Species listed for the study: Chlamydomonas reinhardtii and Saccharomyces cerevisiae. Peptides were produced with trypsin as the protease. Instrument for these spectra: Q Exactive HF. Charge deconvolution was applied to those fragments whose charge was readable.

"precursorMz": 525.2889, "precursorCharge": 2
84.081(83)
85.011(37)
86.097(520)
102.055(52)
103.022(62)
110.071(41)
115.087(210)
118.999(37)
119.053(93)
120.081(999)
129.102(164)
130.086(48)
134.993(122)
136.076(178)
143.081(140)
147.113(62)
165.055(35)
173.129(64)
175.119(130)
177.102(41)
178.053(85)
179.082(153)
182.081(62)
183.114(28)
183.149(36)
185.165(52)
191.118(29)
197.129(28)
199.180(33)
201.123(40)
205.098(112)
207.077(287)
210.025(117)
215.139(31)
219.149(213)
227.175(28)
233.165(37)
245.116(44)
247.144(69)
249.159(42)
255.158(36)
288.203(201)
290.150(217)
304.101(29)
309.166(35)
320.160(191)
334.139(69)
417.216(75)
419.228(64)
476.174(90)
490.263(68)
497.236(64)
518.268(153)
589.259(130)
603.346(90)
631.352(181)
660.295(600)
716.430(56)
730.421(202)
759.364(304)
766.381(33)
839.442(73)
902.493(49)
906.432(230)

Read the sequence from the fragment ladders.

The uncharged mass of the precursor at m/z 525.2889 (2+) is 1048.563 Da.

From a start of water plus a proton (19.018), the y ions read from the C-terminal end:
y1 175.119: +156.101 = R
y(n) 417.216: +242.097 = a gap consistent with N + Q
y(n) 518.268: +101.052 = T
y(n) 631.352: +113.084 = L/I
y(n) 730.421: +99.069 = V
Mass difference, last y ion to MH+: 319.15 = a gap consistent with R + Y

b series, read from the N-terminus, starting from a proton (1.007):
b1 207.077: +206.070 = Y with the terminal +43.01
b2 320.160: +113.083 = L/I
b3 419.228: +99.068 = V

The steps fix [+43.0058]-YLVLT(242.097 Da)R, where a mass stands for residues that they leave open. Any L could be I.

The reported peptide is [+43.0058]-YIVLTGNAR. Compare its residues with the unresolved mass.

GNA weighs 242.102, for the gap of 242.097.
Its calculated mass is 1048.567 Da, and the precursor gives 1048.563.

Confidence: probable, 90%
Assignments:
L/I immonium	86.097
Y immonium	136.076
y1	175.119
a1	179.082
b1	207.077
b2	320.160
y4	417.216
b3	419.228
y5	518.268
y6	631.352
y7	730.421